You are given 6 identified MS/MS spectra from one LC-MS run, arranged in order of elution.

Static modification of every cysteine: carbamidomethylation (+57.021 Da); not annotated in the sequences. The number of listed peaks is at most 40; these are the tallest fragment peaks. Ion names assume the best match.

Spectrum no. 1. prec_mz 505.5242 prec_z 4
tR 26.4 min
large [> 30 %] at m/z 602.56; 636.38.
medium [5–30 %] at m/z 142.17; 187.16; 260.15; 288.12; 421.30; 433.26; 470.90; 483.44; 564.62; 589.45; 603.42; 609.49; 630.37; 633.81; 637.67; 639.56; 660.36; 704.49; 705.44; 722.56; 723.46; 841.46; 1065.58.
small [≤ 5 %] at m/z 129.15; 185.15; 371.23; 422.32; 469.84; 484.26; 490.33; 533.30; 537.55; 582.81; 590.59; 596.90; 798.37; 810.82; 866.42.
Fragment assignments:
y4	490.33
y5 +V	589.45
y6 +D	704.49
y7 +H	841.46
y7++	421.30
y8++ +V	470.90
y10++ +SH	582.81
y14++	810.82
y15+++ +A	564.62
y16+++ +N	602.56
y17+++ +T	636.38
y3-H2O	371.23
a2	187.16
y6 M+1	705.44
Peptide candidates:
#1 ITNAGLRESHVHDVTITR (0.99)

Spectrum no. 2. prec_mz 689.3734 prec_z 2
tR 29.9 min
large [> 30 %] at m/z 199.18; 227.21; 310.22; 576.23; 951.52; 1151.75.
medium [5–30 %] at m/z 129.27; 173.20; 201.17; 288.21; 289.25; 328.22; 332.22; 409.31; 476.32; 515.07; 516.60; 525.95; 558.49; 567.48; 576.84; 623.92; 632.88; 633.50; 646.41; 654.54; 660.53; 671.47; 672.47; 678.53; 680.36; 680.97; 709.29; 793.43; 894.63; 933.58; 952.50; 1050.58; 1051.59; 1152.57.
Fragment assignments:
y3 +GKK	332.22
y6 +CSV	678.53
y7 +D	793.43
y8 +T	894.63
y9 +G	951.52
y9++	476.32
y10 +V	1050.58
y10++	525.95
y11 +T	1151.75
y11++	576.23
y12++ +L	632.88
b2 +LL	227.21
b3 +T	328.22
y9-H2O	933.58
b3-H2O	310.22
b4-H2O	409.31
a2	199.18
a7	672.47
b6-H2O or y11-H2O++	567.48
precursor-H2O++	680.36
y9 M+1	952.50
y10 M+1	1051.59
y11 M+1	1152.57
Peptide candidates:
#1 LLTVGTDCSVGKK (0.99)

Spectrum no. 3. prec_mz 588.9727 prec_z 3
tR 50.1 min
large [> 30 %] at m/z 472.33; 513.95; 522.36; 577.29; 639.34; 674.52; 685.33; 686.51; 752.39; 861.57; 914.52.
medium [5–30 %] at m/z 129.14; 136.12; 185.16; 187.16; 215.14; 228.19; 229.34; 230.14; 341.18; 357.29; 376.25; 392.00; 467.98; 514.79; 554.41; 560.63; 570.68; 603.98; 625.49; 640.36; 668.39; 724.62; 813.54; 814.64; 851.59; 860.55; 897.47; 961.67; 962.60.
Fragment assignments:
y4	522.36
y5 +Y	685.33
y6 +Q	813.54
y7 +T	914.52
b3 +RAE	357.29
b6 +PGQ	639.34
b7 +L	752.39
b8 +V	851.59
y3-NH3	376.25
y5-NH3	668.39
y7-NH3	897.47
b9-H2O++	467.98
a1	129.14
b2 or y2-H2O	228.19
imm(Y)	136.12
b6 M+1	640.36
y5 M+1	686.51
Peptide candidates:
#1 RAEPGQLVTQYEFAR (0.99)

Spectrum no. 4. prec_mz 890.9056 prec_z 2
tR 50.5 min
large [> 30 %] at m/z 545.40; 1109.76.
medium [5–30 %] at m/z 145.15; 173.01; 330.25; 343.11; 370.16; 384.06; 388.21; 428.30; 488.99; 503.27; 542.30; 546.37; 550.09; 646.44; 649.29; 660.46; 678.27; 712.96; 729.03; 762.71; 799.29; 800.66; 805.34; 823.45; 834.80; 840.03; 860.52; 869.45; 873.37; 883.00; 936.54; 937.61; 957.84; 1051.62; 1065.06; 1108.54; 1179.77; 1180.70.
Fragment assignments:
y5	545.40
y6 +D	660.46
y7 +Y	823.45
y8 +L	936.54
y9 +D	1051.62
y10 +G	1108.54
y11 +A	1179.77
b2 +TA	173.01
b4 +IG	343.11
a2	145.15
y7-H2O or y16++	805.34
y5 M+1	546.37
Peptide candidates:
#1 TAIGGDSAGDLYDPGSER (0.99)

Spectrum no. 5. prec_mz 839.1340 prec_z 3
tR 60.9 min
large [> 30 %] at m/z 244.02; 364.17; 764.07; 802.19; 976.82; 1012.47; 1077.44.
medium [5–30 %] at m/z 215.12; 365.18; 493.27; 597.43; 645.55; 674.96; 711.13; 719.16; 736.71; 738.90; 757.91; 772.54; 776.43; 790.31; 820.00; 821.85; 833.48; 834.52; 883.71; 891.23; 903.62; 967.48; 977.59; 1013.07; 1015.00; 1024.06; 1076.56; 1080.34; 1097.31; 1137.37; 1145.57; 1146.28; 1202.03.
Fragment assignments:
y2 +PK	244.02
y14++	736.71
y16++ +VA	821.85
y18++ +FY	976.82
y19++ +A	1012.47
y19+++	674.96
y20++ +E	1076.56
y21++ +H	1145.57
y21+++	764.07
y22++ +L	1202.03
b3 +ILH	364.17
b4 +E	493.27
b6 +AF	711.13
b20++	1080.34
y18-H2O++	967.48
b14++ or b22+++	790.31
b3 M+1	365.18
Peptide candidates:
#1 ILHEAFYVASHGRPGPVVIDLPK (0.99)

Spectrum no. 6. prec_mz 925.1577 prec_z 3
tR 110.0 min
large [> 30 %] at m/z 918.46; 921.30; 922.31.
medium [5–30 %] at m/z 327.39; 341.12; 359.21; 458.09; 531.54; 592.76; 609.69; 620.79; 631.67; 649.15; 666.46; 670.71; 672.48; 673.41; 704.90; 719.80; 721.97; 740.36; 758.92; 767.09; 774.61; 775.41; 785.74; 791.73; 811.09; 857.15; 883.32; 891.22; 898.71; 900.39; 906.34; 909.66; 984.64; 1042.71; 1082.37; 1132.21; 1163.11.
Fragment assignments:
y6	672.48
y7 +L	785.74
y8 +L	898.71
y10 +SG	1042.71
y12++ +CE	666.46
b4	327.39
b14++	721.97
Peptide candidates:
#1 GGLVLGICNGFQILCESGLLPGVLMR (0.90)

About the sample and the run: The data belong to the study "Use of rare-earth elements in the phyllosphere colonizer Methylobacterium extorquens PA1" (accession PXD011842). The material is from Methylorubrum extorquens PA1. Conditions of this sample: strain: PA1; material: bacterial cells. Enzyme used for proteolysis: trypsin. Data were collected with HCD fragmentation on Orbitrap Fusion. Low-resolution MS/MS; allow 0.5 m/z on fragment masses.